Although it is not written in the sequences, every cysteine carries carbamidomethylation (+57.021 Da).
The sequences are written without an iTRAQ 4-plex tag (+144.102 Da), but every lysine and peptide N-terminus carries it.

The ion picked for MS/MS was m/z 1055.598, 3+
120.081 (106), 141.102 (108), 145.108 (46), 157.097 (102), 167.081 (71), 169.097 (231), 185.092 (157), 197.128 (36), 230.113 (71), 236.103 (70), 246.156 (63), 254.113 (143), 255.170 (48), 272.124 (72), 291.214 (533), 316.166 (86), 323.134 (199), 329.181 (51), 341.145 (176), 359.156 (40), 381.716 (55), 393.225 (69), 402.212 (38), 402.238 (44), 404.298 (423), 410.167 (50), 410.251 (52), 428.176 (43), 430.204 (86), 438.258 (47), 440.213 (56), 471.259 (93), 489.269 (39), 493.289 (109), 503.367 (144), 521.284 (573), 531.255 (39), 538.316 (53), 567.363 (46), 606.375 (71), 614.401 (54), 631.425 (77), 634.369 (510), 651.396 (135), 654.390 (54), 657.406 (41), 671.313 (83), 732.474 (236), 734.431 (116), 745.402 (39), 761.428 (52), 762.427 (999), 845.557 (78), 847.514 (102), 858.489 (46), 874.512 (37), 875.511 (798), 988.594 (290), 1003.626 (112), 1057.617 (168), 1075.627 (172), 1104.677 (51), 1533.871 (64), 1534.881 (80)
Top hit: TFQLQLLSPSSSVVPAFNTGTITQVIK - firm
Theoretical neutral mass: 3163.7736 Da; Intensity explained: 82%; Source protein: AP-1 complex subunit gamma-1 (Ap1g1, P22892); Protein positions: 757-783; Species: Mus musculus
Labelled peaks: 762.427 [b5]; 875.511 [b6]; 521.284 [b3]; 291.214 [y1]; 634.369 [b4]; 404.298 [y2]; 988.594 [b7]; 732.474 [y5]; 169.097 [int. PA]; 1075.627 [b8]; 1057.617 [b8-H2O]; 185.092 [int. SP]; 503.367 [y3]; 254.113 [int. SPS-H2O]; 734.431 [a5]; 1003.626 [y8]; 493.289 [a3]; 141.102 [int. PA-CO]; 120.081 [imm(F)]; 157.097 [int. SP-CO]; 847.514 [a6]; 316.166 [int. PAF]; 1534.881 [y13 isotope]; 845.557 [y6]; 631.425 [y4]; 272.124 [int. SPS]; 606.375 [a4]; 167.081 [int. SP-H2O]; 230.113 [int. TQ]; 393.225 [b2]; 1533.871 [y13]; 246.156 [b1]; 614.401 [y4-NH3]; 1104.677 [y9]; 329.181 [int. TQV]; 858.489 [b6-NH3]; 145.108 [whole tag]; 359.156 [int. SPSS]; 745.402 [b5-NH3]; 531.255 [int. PAFNT]; 197.128 [int. VP]

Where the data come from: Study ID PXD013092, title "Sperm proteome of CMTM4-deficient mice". The sample material stems from Mus musculus. Conditions of this sample: material: sperm; itraq mix: Cmtm4 knockout and wild type. Cleavage enzyme: trypsin. Mass spectrometer used: Q Exactive.